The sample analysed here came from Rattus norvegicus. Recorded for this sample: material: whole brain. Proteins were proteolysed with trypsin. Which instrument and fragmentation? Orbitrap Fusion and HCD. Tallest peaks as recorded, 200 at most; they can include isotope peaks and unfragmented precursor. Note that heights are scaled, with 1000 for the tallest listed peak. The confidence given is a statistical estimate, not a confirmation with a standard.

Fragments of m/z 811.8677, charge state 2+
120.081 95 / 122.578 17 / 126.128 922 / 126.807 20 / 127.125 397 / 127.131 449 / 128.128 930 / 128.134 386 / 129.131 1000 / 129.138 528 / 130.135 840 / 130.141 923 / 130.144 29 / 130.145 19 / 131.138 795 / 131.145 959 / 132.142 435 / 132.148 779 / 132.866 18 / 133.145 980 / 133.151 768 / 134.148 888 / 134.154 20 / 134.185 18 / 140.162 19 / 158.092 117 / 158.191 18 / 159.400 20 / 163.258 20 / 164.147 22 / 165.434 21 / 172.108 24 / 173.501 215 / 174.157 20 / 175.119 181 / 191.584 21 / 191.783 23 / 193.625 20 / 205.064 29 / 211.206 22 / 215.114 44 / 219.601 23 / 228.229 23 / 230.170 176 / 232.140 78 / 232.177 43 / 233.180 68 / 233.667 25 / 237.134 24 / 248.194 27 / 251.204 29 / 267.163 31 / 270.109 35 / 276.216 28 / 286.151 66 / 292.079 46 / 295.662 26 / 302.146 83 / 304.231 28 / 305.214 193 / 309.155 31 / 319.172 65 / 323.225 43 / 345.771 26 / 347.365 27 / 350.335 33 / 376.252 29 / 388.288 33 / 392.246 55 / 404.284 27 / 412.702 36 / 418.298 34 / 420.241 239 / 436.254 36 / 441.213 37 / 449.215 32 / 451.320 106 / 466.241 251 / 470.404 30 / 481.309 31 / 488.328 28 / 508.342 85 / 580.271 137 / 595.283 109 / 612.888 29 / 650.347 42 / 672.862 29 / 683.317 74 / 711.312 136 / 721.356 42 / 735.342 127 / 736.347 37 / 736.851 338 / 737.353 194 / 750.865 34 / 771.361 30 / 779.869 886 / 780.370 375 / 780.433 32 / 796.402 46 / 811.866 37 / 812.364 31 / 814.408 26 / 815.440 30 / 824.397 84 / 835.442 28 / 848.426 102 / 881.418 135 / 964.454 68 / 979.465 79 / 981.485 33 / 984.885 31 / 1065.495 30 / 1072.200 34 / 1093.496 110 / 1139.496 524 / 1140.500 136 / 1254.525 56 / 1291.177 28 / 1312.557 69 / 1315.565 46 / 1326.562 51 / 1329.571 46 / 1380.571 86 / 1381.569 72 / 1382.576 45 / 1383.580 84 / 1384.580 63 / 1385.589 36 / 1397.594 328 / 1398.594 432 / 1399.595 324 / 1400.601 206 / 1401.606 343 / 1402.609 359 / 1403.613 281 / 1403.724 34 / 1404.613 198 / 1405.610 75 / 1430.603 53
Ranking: {"(tmtpro)-DC(cam)MLGM(ox)EFSGR": "99%"}
Modified residues: a TMTpro tag on the N-terminus, carbamidomethylation on C2 and oxidation on M6
Calculated monoisotopic mass: 1621.7223 Da
Precursor mass error: -0.9 ppm
Intensity explained: 73%
Backbone bonds with an ion: 10 of 10
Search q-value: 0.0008
From protein: Fatty acid synthase (Fasn, P12785)
Protein positions: 1590-1600
Annotated peaks: 120.081 immonium F, 126.128 reporter, 127.125 reporter, 127.131 reporter, 128.128 reporter, 128.134 reporter, 129.131 reporter, 129.138 reporter, 130.135 reporter, 130.141 reporter, 130.144 reporter, 130.145 reporter, 131.138 reporter, 131.145 reporter, 132.142 reporter, 132.148 reporter, 133.145 reporter, 133.151 reporter, 134.148 reporter, 134.154 reporter, 158.092 y1-17, 175.119 y1, 215.114 y2-17, 232.140 y2, 302.146 y3-17, 305.214 whole tag, 319.172 y3, 392.246 a1, 420.241 b1, 449.215 y4-17, 466.241 y4, 580.271 b2, 595.283 y5, 683.317 a3, 711.312 b3, 735.342 y7-64, 736.347 y7-64 isotope, 779.869 parent-64^2+, 780.370 parent-64^2+ isotope, 796.402 a4, 811.866 parent^2+, 812.364 parent^2+ isotope, 824.397 b4, 848.426 y8-64, 881.418 b5, 964.454 b6-64, 979.465 y9-64, 1093.496 b7-64, 1139.496 b7-18, 1140.500 b7-18 isotope, 1430.603 b10-18